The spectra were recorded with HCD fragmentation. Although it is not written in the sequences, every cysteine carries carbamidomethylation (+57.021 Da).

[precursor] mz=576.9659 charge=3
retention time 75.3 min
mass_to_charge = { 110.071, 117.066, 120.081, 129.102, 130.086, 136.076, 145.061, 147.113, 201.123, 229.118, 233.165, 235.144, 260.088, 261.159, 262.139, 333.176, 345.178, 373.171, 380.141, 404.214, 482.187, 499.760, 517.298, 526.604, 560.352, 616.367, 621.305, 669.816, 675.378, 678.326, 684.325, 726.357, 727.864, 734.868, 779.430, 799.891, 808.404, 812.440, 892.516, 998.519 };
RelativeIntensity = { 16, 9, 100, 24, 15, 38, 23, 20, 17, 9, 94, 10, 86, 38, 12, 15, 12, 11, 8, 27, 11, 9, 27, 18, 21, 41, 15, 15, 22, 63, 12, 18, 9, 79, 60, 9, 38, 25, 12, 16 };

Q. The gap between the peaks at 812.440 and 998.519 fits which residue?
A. Spacing 186.079 -> tryptophan (W), residue mass 186.079.

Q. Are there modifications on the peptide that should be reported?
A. No, none.

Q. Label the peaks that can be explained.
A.
* 147.113 = y1
* 560.352 = y5
* 675.378 = y6
* 812.440 = y7
* 998.519 = y8
* 499.760 = y8(2+)
* 621.305 = y10(2+)
* 678.326 = y11(2+)
* 734.868 = y12(2+)
* 808.404 = y13(2+)
* 261.159 = b2
* 129.102 = y1-18
* 130.086 = y1-17
* 669.816 = y11-17(2+)
* 726.357 = y12-17(2+)
* 799.891 = y13-17(2+)
* 233.165 = a2
* 373.171 = internal DAVS
* 110.071 = imm. H
* 120.081 = imm. F

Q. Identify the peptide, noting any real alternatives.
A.
1. IFINNEWHDAVSRK | confident, 99%

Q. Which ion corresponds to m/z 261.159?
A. m/z 261.159 is labelled b2, which refers to the first 2 residues (IF), charge 1+.

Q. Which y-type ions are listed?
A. y1, y5, y6, y7, y8, y10, y11, y12 and y13.